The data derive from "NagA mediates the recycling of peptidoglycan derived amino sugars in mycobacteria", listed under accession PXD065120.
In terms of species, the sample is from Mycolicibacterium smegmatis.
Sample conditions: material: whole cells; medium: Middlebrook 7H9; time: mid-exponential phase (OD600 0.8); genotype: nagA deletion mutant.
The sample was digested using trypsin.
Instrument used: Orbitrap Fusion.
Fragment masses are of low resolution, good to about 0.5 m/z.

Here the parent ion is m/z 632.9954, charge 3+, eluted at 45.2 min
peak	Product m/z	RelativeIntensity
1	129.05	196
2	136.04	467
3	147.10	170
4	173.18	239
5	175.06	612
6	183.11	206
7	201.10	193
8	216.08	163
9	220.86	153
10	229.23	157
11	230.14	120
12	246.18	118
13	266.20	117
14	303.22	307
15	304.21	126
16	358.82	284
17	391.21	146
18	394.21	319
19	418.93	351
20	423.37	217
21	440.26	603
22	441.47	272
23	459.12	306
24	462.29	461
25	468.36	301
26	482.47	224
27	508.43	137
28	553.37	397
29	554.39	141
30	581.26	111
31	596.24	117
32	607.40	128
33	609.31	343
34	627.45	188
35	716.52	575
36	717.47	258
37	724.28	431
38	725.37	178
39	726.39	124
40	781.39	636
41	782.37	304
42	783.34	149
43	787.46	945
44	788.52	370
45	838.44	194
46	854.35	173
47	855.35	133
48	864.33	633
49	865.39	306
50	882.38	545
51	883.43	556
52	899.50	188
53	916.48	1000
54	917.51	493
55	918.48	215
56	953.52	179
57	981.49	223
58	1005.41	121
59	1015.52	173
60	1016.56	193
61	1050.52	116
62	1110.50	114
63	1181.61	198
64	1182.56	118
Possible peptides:
* RAAYFDGTVEAYLHKR (confidence 99%)
Modified residues: none
Mass error: +0.1 ppm
Share of listed intensity explained: 64%
Bond coverage: 12 of 15
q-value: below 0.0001
Order not fixed by the main ion series: R1-Y4
Ions assigned:
| m/z | ion |
|---|---|
| 129.05 | a1 |
| 136.04 | immonium Y |
| 175.06 | y1 |
| 220.86 | y3^2+ |
| 303.22 | y2 |
| 358.82 | y5^2+ |
| 391.21 | b7^2+ |
| 394.21 | y6^2+ |
| 440.26 | y3 |
| 462.29 | b4 |
| 482.47 | b9-H2O^2+ |
| 508.43 | y8^2+ |
| 553.37 | y4 |
| 554.39 | y4 isotope |
| 581.26 | y15^3+ or a5 |
| 609.31 | b5 |
| 716.52 | y5 |
| 717.47 | y5 isotope |
| 724.28 | b6 |
| 725.37 | b6 isotope |
| 781.39 | b7 |
| 782.37 | b7 isotope |
| 787.46 | y6 |
| 788.52 | y6 isotope |
| 882.38 | b8 |
| 899.50 | y7-NH3 |
| 916.48 | y7 |
| 917.51 | y7 isotope |
| 981.49 | b9 |
| 1015.52 | y8 |
| 1110.50 | b10 |
| 1181.61 | b11 |
| 1182.56 | b11 isotope |